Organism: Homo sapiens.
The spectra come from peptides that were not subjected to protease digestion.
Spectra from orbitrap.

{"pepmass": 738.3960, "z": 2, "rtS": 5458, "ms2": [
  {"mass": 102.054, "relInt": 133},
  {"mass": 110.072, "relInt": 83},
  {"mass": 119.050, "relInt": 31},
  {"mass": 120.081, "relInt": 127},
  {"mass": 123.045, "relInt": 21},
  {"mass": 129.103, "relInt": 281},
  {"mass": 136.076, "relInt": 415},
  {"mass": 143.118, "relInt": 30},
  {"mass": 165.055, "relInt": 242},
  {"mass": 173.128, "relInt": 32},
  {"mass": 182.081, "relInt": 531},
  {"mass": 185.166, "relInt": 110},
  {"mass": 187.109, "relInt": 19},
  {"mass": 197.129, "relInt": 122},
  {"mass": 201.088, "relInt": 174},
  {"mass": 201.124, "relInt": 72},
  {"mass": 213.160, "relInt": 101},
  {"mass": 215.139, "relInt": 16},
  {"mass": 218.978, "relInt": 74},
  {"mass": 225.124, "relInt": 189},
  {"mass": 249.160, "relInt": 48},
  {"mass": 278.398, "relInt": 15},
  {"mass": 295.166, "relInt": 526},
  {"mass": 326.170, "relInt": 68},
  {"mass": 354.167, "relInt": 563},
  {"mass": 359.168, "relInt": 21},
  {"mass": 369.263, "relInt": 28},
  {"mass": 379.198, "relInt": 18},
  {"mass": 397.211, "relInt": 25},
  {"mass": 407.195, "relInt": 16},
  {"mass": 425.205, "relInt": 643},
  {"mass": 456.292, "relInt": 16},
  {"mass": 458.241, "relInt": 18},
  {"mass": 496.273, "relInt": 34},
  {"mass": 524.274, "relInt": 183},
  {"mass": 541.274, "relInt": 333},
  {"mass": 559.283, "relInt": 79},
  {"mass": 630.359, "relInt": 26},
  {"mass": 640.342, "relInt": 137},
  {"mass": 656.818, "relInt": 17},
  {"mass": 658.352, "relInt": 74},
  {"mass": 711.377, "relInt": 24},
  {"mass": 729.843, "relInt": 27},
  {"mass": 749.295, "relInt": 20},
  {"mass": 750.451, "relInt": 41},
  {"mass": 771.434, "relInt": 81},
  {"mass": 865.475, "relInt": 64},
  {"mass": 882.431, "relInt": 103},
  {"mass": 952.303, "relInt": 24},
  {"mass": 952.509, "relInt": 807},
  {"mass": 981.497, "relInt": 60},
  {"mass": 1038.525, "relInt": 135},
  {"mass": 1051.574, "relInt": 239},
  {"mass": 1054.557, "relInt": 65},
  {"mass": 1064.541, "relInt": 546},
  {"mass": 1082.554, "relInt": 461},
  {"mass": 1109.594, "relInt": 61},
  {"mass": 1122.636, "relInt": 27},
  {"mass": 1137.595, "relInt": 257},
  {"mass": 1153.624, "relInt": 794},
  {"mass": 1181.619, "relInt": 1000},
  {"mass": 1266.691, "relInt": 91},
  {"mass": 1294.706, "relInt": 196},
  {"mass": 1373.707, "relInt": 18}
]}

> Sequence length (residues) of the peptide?
Its length is 13 residues.

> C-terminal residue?
Tyrosine, i.e. Y.

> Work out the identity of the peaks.
  182.081 y1
  295.166 y2
  750.451 y6
  865.475 y7
  952.509 y8
  1051.574 y9
  1122.636 y10
  225.124 b2
  354.167 b3
  425.205 b4
  524.274 b5
  882.431 b8
  981.497 b9
  1082.554 b10
  1181.619 b11
  1294.706 b12
  407.195 b4-H2O
  1064.541 b10-H2O
  197.129 a2
  326.170 a3
  397.211 a4
  1054.557 a10
  1153.624 a11
  173.128 VT-CO internal
  185.166 VL-CO internal
  187.109 VS internal
  201.088 EA internal
  201.124 VT internal
  213.160 VL internal
  359.168 SDR internal
  456.292 RVTV internal
  102.054 immonium E
  136.076 immonium Y

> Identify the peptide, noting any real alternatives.
[-17.0265]-QLEAVSDRVTVLY
Confidence: 99%

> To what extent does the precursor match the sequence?
Against the calculated m/z of 738.3907, the error is +7.2 ppm.

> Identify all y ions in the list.
y1, y2, y6, y7, y8, y9 and y10.

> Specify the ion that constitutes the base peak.
m/z 1181.619: b11, the first 11 residues (QLEAVSDRVTV), charge 1+.